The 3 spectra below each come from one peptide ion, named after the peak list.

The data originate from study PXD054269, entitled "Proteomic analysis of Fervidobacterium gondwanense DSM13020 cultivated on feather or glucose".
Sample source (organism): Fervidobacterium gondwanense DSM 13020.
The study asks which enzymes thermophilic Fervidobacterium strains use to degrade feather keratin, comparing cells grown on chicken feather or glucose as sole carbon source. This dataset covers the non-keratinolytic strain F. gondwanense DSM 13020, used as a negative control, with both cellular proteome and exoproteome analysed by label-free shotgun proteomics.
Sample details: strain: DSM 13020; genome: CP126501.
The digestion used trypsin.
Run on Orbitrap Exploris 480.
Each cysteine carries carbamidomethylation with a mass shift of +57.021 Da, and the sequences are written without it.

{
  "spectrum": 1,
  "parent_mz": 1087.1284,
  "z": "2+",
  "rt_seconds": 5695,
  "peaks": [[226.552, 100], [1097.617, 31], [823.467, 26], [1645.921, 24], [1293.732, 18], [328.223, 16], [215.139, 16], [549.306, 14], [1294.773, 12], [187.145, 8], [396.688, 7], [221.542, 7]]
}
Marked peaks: 1097.617 y10 | 549.306 y10++ | 1293.732 y12 +PV | 1645.921 y16 | 823.467 y16++ | 215.139 b2 +TL | 328.223 b3 +L | 187.145 a2
Plausible peptides:
1) TLLLSPGPTPVPQEILLEGAK, 90%
Matched intensity: 55%; Backbone bonds with an ion: 5 of 20; Order not fixed by the main ion series: T1-L2, L4-S5, P6-T9, P10-V11, P12-K21

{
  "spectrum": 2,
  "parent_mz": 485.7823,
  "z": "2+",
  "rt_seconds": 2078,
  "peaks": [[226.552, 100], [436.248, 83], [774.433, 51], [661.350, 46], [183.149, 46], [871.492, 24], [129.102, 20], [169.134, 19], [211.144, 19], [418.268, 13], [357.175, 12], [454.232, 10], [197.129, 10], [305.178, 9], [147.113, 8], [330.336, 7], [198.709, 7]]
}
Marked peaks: 147.113 y1 +K | 305.178 y3 +SA | 418.268 y4 +L | 661.350 y6 +NE | 774.433 y7 +L | 871.492 y8 +P | 436.248 y8++ | 197.129 b2 +VP | 129.102 y1-H2O | 169.134 a2 | 183.149 int. PL-CO | 211.144 int. PL | 357.175 int. LNE | 454.232 int. PLNE
Plausible peptides:
1) VPLNELSAK, 99%
Matched intensity: 77%; Backbone bonds with an ion: 6 of 8; Order not fixed by the main ion series: N4-E5, S7-A8

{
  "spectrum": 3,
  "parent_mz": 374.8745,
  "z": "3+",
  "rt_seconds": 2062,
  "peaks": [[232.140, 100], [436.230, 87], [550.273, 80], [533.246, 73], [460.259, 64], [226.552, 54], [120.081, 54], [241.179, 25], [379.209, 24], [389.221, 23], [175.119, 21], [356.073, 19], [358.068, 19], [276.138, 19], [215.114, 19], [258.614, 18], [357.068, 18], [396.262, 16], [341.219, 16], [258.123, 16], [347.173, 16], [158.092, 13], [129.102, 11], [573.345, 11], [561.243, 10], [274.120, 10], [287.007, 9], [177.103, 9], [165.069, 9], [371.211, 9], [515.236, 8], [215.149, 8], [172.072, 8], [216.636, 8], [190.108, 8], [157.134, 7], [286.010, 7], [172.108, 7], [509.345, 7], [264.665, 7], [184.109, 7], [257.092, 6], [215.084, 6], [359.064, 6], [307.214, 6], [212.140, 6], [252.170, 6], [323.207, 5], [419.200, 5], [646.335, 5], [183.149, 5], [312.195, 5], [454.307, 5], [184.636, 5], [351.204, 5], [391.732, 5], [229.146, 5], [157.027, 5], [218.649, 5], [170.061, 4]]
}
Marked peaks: 175.119 y1 +R | 232.140 y2 +G | 379.209 y3 +F | 190.108 y3++ | 436.230 y4 +G | 550.273 y5 +N | 276.138 b2 +M[Oxidation]K | 389.221 b3 +I | 460.259 b4 +A | 573.345 b5 +I | 158.092 y1-NH3 | 215.114 y2-NH3 | 419.200 y4-NH3 | 533.246 y5-NH3 | 646.335 y6-NH3 | 212.140 b2-CH4SO | 371.211 b3-H2O | 396.262 b4-CH4SO | 509.345 b5-CH4SO | 172.072 int. NG | 120.081 Imm-F
Plausible peptides:
1) M[Oxidation]KIAINGFGR, 99%
Matched intensity: 62%; Backbone bonds with an ion: 8 of 9; Order not fixed by the main ion series: M1-K2